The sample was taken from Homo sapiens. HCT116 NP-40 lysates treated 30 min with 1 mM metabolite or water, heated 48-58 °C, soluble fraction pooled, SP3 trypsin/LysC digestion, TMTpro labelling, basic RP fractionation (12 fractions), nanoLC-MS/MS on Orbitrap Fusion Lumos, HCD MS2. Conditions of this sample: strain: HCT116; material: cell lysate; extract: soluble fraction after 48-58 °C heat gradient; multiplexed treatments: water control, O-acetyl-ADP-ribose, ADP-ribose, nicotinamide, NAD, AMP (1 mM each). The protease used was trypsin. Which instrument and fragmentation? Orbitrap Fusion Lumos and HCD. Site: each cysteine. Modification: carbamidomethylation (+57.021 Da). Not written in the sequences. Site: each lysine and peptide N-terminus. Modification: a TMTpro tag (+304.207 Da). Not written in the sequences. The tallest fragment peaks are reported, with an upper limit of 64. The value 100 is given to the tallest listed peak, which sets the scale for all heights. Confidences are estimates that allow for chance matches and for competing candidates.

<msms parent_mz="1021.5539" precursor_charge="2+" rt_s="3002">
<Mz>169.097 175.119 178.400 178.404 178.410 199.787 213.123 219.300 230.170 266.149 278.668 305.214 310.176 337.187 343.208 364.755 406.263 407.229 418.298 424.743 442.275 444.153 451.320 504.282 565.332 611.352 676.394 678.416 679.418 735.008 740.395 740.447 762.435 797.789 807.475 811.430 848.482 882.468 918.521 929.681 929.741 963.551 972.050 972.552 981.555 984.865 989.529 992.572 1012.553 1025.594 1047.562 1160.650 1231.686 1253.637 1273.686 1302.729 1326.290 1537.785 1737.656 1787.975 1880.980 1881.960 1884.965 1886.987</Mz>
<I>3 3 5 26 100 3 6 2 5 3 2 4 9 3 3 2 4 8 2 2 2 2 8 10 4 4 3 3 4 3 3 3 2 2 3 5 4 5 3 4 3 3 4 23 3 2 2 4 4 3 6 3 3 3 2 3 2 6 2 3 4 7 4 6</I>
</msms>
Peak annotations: 451.320 [y1+ +K], 611.352 [y2+ +C], 740.395 [y3+ +E], 811.430 [y4+ +A], 882.468 [y5+ +A], 1253.637 [y8+ +EEL], 1537.785 [y11+ +GNI], 406.263 [b1+ +T], 676.394 [b4+ +VGN], 918.521 [b6+ +IE], 1047.562 [b7+ +E], 1160.650 [b8+ +L], 1231.686 [b9+ +A], 1302.729 [b10+ +A], 1012.553 [p-H2O++], 305.214 [intact tag]
Rank 1: TVGNIEELAAECK - near certain, 99%
Molecular formula: C75[13C]14H150N18[15N]4O29S
Theoretical neutral mass: 2041.1011 Da
Error: -3.8 ppm
Intensity explained: 18%
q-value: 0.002
Protein's organism: Homo sapiens
Residues whose order the peaks leave open: G3-N4